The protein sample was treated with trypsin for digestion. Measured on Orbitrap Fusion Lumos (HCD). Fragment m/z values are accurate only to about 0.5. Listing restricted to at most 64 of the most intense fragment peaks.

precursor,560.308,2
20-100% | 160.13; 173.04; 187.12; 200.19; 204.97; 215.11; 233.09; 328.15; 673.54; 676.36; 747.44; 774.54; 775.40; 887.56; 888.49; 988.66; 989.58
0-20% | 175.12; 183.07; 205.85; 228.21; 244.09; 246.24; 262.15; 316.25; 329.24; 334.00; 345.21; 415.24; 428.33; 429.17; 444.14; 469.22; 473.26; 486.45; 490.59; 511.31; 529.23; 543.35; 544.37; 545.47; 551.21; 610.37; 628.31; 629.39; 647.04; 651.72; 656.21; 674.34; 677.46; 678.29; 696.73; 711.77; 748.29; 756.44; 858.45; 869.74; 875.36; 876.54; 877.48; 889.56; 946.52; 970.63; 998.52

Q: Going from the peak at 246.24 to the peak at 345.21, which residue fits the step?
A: Here the gap is 98.97, a match for valine (V) with its residue mass of 99.07.

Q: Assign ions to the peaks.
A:
774.54  y7
887.56  y8
888.49  y8 isotope
988.66  y9
215.11  b2-H2O
233.09  b2
673.54  y6
989.58  y9 isotope
544.37  y5
551.21  prec-H2O++
629.39  b6-H2O
473.26  y4
246.24  y2
970.63  y9-H2O
756.44  y7-H2O
345.21  y3
228.21  y2-H2O

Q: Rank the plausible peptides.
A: MTLTEAQVVK
Posterior probability: 0.99

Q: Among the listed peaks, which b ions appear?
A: b2.

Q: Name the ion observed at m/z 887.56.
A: m/z 887.56 is assigned as y8, that is, the last 8 residues (LTEAQVVK), charge 1+.